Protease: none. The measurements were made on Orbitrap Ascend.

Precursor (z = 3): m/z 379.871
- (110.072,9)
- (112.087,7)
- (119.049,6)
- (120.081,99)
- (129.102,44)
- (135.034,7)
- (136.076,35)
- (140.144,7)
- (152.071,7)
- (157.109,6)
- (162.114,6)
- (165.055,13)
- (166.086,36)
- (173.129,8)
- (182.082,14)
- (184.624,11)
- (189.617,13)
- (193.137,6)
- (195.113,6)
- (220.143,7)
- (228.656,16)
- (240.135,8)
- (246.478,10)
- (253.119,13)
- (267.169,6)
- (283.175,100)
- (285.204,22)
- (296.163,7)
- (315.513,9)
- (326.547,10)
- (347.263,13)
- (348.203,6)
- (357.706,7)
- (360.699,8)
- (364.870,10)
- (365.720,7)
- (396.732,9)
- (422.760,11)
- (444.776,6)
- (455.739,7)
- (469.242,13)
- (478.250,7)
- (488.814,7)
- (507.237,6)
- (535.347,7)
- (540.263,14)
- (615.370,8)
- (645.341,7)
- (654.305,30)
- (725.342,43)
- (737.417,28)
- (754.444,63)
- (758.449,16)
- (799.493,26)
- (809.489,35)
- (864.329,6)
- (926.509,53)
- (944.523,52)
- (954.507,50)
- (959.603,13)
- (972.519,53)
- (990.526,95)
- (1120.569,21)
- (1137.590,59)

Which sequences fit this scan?
RKQANRMSF, 99%

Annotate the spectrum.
{"R-NH3 immonium": 112.087, "F immonium": 120.081, "y1": 166.086, "y2": 253.119, "b2": 285.204, "b8-NH3^2": 478.250, "y4": 540.263, "y5": 654.305, "y6": 725.342, "b6-NH3": 737.417, "b6": 754.444, "a8": 944.523, "b8-H2O": 954.507, "b8": 972.519}

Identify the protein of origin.
U4/U6 small nuclear ribonucleoprotein Prp31 (PRPF31, Q8WWY3), residues 372 to 380.

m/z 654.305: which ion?
m/z 654.305 represents y5, namely the last 5 residues (NRMSF), charge 1+.

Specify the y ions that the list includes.
y1, y2, y4, y5 and y6.